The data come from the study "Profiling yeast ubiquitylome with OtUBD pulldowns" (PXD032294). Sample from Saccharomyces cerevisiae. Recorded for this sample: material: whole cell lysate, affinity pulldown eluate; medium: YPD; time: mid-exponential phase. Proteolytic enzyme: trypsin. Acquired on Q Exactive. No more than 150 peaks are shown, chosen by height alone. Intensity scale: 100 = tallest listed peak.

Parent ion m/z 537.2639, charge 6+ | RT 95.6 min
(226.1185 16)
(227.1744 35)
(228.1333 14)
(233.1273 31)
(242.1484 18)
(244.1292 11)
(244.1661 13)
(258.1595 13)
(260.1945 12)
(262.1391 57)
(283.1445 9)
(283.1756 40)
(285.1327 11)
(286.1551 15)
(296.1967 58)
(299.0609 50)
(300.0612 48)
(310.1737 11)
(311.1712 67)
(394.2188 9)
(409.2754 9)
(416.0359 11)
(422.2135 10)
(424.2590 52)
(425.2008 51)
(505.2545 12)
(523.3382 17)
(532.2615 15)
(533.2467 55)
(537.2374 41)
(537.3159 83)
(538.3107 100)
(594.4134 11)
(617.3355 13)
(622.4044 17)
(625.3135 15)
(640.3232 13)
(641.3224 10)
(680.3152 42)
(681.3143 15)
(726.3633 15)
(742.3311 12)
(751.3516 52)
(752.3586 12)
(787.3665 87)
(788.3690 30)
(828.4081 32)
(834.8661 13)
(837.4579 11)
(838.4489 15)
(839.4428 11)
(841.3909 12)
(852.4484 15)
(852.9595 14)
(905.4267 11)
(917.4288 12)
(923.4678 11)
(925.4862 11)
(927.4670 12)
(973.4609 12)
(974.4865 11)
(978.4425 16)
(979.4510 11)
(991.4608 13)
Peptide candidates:
1) IQGNLHFAPGKPYQNAYGHFHDTSLYDK 0.90
Modifications: none
Chemical formula: C148H208N40O42
Calculated monoisotopic mass: 3217.5370 Da
Precursor error: +0.9 ppm
Intensity explained: 13%
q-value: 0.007
Protein: ER-derived vesicles protein ERV46 (ERV46, P39727)
Residues: 217-244
Fragment ions: 262.1391: y2 | 425.2008: y3 | 625.3135: y5 | 726.3633: y6 | 841.3909: y7 | 978.4425: y8 | 242.1484: b2 | 244.1292: y2-H2O | 979.4510: y8 13C